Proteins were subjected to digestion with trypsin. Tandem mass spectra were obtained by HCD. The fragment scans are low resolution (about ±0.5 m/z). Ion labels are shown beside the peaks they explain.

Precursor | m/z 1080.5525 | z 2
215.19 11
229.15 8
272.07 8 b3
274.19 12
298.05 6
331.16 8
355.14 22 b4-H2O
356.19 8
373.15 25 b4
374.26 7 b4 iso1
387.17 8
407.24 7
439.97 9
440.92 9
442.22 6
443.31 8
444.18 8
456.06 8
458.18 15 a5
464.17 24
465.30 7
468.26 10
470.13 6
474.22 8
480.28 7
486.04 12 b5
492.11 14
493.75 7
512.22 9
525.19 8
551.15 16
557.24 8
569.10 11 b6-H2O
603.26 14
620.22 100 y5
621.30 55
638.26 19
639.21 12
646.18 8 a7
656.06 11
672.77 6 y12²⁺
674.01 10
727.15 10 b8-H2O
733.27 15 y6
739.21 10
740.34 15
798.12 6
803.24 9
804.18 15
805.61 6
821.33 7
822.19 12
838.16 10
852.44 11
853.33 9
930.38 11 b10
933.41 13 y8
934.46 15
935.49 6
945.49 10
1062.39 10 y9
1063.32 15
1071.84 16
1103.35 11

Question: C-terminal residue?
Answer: That is lysine (K).

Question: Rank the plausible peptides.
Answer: VGDTITSAANPAEEALPGYRK, 99%